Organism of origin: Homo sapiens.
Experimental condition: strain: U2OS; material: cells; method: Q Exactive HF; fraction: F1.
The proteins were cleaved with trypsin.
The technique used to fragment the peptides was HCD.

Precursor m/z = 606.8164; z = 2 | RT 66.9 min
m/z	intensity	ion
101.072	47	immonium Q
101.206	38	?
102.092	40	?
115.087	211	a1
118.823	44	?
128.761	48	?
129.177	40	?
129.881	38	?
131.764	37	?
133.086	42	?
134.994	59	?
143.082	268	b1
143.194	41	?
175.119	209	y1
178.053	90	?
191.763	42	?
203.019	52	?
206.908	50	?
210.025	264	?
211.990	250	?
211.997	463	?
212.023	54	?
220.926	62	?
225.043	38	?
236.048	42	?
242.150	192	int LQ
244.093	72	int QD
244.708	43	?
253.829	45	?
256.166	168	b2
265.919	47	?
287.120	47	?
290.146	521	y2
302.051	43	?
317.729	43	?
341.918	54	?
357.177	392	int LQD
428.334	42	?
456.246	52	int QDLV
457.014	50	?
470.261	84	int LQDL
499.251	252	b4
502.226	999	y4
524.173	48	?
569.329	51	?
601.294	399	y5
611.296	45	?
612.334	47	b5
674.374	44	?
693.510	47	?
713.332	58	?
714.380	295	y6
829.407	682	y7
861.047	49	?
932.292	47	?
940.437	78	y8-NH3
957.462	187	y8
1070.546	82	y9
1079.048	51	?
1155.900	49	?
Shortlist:
1. [+43.0058]-VLQDLVPDDR, 99%
Mods: carbamylation on the N-terminus
Calculated mass: 1211.6146 Da
Mass error: +3.0 ppm
Bond coverage: 8 of 9
Source protein: Zinc finger protein 512 (ZNF512, Q96ME7)
Neutral mass: 1211.618 Da